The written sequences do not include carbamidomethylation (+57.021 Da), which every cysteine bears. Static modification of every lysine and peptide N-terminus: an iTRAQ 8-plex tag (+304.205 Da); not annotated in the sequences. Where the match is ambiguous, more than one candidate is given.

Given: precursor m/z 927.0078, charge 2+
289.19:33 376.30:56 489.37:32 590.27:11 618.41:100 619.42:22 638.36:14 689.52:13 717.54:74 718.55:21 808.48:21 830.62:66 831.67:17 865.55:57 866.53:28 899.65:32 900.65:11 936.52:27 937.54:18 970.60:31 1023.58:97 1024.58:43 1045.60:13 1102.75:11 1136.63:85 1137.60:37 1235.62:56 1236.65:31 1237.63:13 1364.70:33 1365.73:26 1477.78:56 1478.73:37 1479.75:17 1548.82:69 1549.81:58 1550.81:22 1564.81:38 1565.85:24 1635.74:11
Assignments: y3 +GGR (289.19), y6 +FSD (638.36), y8 +GL (808.48), y9 +G (865.55), y10 +A (936.52), y11 +S (1023.58), y12 +L (1136.63), y13 +V (1235.62), y14 +E (1364.70), y15 +L (1477.78), b1 +A (376.30), b2 +L (489.37), b3 +E (618.41), b4 +V (717.54), b5 +L (830.62), b8 +SAG (1045.60), b9 +G (1102.75), b13 (1564.81), b6-H2O (899.65), b7-H2O (970.60), a4 (689.52), b3 iso1 (619.42), b4 iso1 (718.55), b5 iso1 (831.67), y9 iso1 (866.53), b6-H2O iso1 (900.65), y10 iso1 (937.54), y11 iso1 (1024.58), y12 iso1 (1137.60), y13 iso1 (1236.65), y14 iso1 (1365.73), y15 iso1 (1478.73), b13 iso1 (1565.85)
Best hit: ALEVLSAGGLFSDGGR
Estimated probability: 99%
Precursor error: +0.7 ppm
Bond coverage: 11 of 15
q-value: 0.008
Protein: Fatty-acid amide hydrolase 1 (Faah, P97612)
Position in protein: 371-386
Order not fixed by the main ion series: F11-D13, G14-R16

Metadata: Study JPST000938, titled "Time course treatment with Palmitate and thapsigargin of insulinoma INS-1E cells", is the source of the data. Sample origin: Rattus rattus. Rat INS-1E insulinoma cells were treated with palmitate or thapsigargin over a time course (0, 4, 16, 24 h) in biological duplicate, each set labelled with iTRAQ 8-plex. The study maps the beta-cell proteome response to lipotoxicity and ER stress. Proteins were digested with trypsin. The spectra come from LTQ Orbitrap Velos, and fragmentation was by CID. Fragment m/z values are accurate only to about 0.5.